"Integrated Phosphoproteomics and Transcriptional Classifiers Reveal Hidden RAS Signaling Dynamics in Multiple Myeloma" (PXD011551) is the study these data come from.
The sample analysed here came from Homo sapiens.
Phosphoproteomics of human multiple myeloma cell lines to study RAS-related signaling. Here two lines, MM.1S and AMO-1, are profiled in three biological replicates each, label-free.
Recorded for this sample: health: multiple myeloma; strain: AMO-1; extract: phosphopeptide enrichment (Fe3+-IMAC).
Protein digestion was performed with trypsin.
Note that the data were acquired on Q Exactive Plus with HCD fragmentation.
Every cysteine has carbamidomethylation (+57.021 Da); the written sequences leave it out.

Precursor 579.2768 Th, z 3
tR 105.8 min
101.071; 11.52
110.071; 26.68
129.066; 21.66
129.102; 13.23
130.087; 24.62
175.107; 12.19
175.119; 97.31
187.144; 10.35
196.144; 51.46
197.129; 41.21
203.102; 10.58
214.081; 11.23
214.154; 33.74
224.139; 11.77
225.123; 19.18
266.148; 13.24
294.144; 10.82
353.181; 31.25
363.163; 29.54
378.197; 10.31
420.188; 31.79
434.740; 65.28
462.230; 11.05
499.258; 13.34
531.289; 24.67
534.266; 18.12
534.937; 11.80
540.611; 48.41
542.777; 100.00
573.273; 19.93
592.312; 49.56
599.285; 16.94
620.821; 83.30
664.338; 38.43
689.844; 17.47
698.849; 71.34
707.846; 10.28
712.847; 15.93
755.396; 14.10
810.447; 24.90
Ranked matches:
1. QLS[Phospho]SGVSEIRHTADR (confidence 0.98)
Modified residues: phosphorylation on S3; Theoretical neutral mass: 1734.8050 Da; Share of listed intensity explained: 60%; Cleavages seen: 10 of 14; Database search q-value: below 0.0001; From protein: Heat shock protein beta-1 (HSPB1, P04792); Location: 80-94; Organism: Homo sapiens; Order not fixed by the main ion series: Q1-S3, T12-D14
Explained peaks: 175.119 (y1); 462.230 (y4); 599.285 (y5); 755.396 (y6); 378.197 (y6 2+); 434.740 (y7 2+); 499.258 (y8 2+); 542.777 (y9 2+); 592.312 (y10 2+); 620.821 (y11 2+); 664.338 (y12 2+); 534.266 (y9-NH3 2+); 698.849 (y13-H3PO4 2+); 224.139 (b2-H2O); 225.123 (b2-NH3); 101.071 (a1); 214.154 (a2); 573.273 (prec-H2O 3+); 110.071 (H immonium)